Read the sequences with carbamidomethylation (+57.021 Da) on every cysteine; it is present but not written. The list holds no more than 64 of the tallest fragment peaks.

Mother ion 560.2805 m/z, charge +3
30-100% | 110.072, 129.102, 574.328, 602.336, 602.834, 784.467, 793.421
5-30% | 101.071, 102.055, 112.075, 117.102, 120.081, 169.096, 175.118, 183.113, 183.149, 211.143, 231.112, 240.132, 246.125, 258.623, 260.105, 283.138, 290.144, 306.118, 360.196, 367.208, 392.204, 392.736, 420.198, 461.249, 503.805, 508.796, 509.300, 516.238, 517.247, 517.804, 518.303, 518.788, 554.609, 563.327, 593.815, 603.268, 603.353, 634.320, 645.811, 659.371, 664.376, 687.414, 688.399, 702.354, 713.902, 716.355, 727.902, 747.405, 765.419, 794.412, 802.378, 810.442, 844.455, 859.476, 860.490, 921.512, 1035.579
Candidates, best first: {"QFLSETEKLSPEDR": "very strong, 99%"}
PTMs: none
Formula: C72H115N19O27
Error: -0.8 ppm
Backbone bonds with an ion: 8 of 13
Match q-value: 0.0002
Protein: Ubiquitin carboxyl-terminal hydrolase isozyme L1 (Uchl1, Q9R0P9)
Location: 116-129
Organism: Mus musculus
Measured neutral mass: 1677.820 Da
Order taken from the database: Q1-F2, S4-E7, P11-E12
What each peak is: {"a1": 101.071, "immonium E": 102.055, "immonium F": 120.081, "y1": 175.118, "y4^2+": 258.623, "y2": 290.144, "y4": 516.238, "precursor-NH3^3+": 554.609, "y5": 603.268, "y11^2+": 645.811, "y12^2+": 702.354, "y6": 716.355, "y7": 844.455}

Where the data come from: Source species: Mus musculus. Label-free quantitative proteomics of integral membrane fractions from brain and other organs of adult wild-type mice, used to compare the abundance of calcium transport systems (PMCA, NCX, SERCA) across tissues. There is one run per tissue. Conditions of this sample: genotype: wild type; material: forebrain; extract: integral membrane fraction (carbonate-extracted); time: adult. Digestion enzyme: trypsin.